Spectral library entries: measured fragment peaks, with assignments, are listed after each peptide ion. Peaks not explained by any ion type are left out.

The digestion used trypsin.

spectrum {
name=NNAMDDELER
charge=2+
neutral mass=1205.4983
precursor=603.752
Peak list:
[175.120:608] [y1]
[229.095:525] [b2]
[300.134:450] [b3]
[417.246:471] [y3]
[528.273:225] [y4-18]
[546.286:601] [y4]
[776.331:1000] [y6]
[907.368:396] [y7]
}
ID confidence: 99%

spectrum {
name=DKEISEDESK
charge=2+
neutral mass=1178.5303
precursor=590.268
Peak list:
[129.102:288] [y1-18]
[226.114:320] [b2-18]
[234.142:288] [y2]
[244.125:256] [b2]
[345.179:160] [a3]
[373.169:264] [b3]
[478.217:129] [y4]
[486.255:129] [b4]
[532.760:160] [y9^2]
[694.290:672] [y6]
[807.359:289] [y7]
[918.391:232] [y8-18]
[936.406:545] [y8]
[1179.528:1000] [precursor]
}
ID confidence: 99%